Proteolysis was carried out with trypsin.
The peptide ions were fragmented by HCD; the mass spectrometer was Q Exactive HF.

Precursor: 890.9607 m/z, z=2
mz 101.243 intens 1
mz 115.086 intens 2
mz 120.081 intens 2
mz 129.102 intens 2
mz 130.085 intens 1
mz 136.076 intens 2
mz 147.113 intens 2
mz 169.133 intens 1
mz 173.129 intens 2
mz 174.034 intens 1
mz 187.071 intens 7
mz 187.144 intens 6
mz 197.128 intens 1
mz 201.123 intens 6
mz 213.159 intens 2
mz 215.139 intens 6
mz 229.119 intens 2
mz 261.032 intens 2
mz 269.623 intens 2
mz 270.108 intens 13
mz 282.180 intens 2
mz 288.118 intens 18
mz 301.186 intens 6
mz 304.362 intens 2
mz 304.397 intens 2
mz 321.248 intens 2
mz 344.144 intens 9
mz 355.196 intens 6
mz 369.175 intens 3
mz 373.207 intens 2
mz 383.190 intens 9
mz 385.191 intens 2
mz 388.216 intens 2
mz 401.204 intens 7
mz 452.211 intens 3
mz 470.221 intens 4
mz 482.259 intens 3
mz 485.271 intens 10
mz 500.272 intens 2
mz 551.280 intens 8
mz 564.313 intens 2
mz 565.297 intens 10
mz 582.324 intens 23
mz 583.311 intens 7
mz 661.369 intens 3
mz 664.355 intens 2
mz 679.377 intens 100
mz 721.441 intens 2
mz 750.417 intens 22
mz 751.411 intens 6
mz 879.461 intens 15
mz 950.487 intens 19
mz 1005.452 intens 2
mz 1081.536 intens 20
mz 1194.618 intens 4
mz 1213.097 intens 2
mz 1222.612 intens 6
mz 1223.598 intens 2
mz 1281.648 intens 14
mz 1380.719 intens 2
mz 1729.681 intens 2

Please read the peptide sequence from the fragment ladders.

Precursor neutral mass is 1779.907 Da (m/z 890.9607, charge state 2+).

y ions, from the C-terminus, starting at water plus a proton (19.018):
y1 147.113: +128.095 = K
y3 301.186: +154.073 = a gap consistent with G + P
y4 388.216: +87.030 = S
y5 485.271: +97.055 = P
y6 582.324: +97.053 = P
y7 679.377: +97.053 = P
y8 750.417: +71.040 = A
y9 879.461: +129.044 = E
y10 950.487: +71.026 = A
y11 1081.536: +131.049 = M
y12 1194.618: +113.082 = L/I
y13 1281.648: +87.030 = S
y14 1380.719: +99.071 = V
End of the y ladder to MH+: 400.20 = a gap, left open

From the N-terminus, the b series, with one proton (1.007) as its origin:
b(n) 187.071: +186.064 = a gap consistent with W, or A + D, or E + G
b(n) 288.118: +101.047 = T
b(n) 401.204: +113.086 = L/I
b(n) 500.272: +99.068 = V

Combined: (186.064 Da)TLVSLMAEAPPPS(154.073 Da)K. These steps give only the mass of each gap. Each L may be isoleucine.

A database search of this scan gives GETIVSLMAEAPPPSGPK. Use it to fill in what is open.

Gap 186.064 -> GE (186.064)
Gap 154.073 -> GP (154.074)
Total: 1779.908 Da calculated, 1779.907 Da from the precursor.

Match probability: 0.99
Fragment matches: 147.113 (y1), 301.186 (y3), 388.216 (y4), 485.271 (y5), 582.324 (y6), 679.377 (y7), 750.417 (y8), 879.461 (y9), 950.487 (y10), 1081.536 (y11), 1194.618 (y12), 1281.648 (y13), 1380.719 (y14), 187.071 (b2), 288.118 (b3), 401.204 (b4), 500.272 (b5), 129.102 (y1-H2O), 130.085 (y1-NH3), 564.313 (y6-H2O), 565.297 (y6-NH3), 661.369 (y7-H2O), 270.108 (b3-H2O), 383.190 (b4-H2O), 482.259 (b5-H2O), 373.207 (a4), 173.129 (SL-CO internal), 187.144 (TI-CO internal), 197.128 (TI-H2O internal), 201.123 (SL internal), 213.159 (IV internal), 215.139 (TI internal), 369.175 (AEAP internal)